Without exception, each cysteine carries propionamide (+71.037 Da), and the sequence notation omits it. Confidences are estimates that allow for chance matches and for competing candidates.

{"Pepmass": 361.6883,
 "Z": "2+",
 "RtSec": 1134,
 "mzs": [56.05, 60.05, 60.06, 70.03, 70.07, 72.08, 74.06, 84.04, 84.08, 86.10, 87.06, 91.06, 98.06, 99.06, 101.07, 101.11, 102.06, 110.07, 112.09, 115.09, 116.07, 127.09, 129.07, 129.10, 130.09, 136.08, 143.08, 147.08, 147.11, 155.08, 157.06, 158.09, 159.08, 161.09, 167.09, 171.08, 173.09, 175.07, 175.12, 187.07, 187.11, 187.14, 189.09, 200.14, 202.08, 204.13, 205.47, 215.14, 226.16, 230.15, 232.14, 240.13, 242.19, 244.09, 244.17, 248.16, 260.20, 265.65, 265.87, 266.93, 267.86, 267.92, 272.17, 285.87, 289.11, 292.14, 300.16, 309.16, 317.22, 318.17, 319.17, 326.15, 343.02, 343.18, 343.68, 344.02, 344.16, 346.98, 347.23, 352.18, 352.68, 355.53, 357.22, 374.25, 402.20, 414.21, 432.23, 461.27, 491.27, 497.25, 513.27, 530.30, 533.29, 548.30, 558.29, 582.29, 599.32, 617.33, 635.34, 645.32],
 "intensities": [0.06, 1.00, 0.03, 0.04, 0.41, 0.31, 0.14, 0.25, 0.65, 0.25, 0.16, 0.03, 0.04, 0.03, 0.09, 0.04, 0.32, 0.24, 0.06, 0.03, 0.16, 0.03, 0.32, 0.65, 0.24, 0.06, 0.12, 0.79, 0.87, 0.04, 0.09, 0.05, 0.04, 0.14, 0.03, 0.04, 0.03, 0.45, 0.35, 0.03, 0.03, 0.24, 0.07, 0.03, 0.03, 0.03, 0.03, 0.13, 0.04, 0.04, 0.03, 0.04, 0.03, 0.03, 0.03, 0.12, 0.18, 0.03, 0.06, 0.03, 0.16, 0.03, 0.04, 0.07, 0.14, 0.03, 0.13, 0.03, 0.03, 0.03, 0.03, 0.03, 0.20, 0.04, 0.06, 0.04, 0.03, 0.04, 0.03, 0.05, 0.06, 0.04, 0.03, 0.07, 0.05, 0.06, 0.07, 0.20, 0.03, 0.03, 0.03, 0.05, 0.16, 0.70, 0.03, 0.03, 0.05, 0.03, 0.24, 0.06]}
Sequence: SSSSNLK
Est. probability: 99%
Mods: none; Elemental formula: C28H51N9O13; Error: +2.0 ppm; Cleavages seen: 5 of 6; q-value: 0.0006; Residues the ladder does not order: S4-N5
Annotated peaks:
60.05,a1
147.11,y1
147.08,a2
548.30,y5
84.08,K-NH3 immonium
129.10,y1-H2O
175.07,b2
86.10,L/I immonium
130.09,y1-NH3
635.34,y6
461.27,y4
260.20,y2
87.06,N immonium
289.11,internal SSN
157.06,b2-H2O
352.68,parent-H2O 2+
402.20,internal SSNL
530.30,y5-H2O
101.11,K immonium
265.65,y5-H2O 2+
244.09,b3-H2O
357.22,y3-NH3
202.08,internal SN
309.16,y6-H2O 2+
617.33,y6-H2O
242.19,y2-H2O
318.17,y6 2+

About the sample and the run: The analysed material came from Homo sapiens. The study examines how H3.3K27M oncohistones drive CREB5/ID1 expression to sustain stem-like states in diffuse intrinsic pontine glioma cells, and how CREB5 cooperates with BRG1. Flag-tag immunoprecipitation coupled with mass spectrometry was used to identify interaction partners of a Flag-tagged bait, compared with an empty-vector control. Whole-cell lysates of DIPG cells immunoprecipitated with anti-Flag affinity gel, eluates run on SDS-PAGE, Coomassie-stained bands excised, in-gel digested and analysed by LC-MS/MS on a Q Exactive HF; database search against human UniProt at 1% FDR. Sample details: material: anti-Flag immunoprecipitate from whole-cell lysate; extract: Flag affinity pull-down, SDS-PAGE gel bands. Digest: trypsin. MS/MS on Q Exactive HF, fragmentation by HCD.